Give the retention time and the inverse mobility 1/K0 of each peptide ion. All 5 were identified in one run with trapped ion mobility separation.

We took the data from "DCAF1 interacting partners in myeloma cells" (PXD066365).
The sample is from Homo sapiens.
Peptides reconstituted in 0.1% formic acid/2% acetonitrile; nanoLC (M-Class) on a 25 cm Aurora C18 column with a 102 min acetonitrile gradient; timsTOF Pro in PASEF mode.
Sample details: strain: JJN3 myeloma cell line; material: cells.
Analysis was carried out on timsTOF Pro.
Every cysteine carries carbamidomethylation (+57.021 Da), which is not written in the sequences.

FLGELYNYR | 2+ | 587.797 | 77.3 min | 0.902
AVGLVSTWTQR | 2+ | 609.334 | 69.3 min | 0.927
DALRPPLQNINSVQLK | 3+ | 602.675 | 78.8 min | 0.837
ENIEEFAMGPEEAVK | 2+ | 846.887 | 85.5 min | 1.056
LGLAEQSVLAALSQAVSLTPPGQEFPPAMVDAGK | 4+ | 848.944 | 117.2 min | 1.004